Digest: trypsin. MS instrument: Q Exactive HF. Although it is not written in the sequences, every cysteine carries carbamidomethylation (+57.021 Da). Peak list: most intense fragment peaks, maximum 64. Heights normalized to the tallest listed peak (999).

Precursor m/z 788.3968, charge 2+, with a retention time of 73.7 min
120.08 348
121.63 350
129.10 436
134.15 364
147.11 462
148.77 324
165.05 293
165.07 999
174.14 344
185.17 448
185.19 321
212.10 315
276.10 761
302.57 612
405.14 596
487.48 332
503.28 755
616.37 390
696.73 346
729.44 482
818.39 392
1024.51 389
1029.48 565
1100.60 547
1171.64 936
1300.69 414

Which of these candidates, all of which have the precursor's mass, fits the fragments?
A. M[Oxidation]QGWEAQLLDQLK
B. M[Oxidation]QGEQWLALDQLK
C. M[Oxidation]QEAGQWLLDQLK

Choice C, M[Oxidation]QEAGQWLLDQLK.

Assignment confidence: very high, 99%
Assigned peaks: 147.11: y1, 503.28: y4, 616.37: y5, 729.44: y6, 1100.60: y9, 1171.64: y10, 1300.69: y11, 276.10: b2, 405.14: b3, 129.10: y1-H2O, 212.10: b2-CH4SO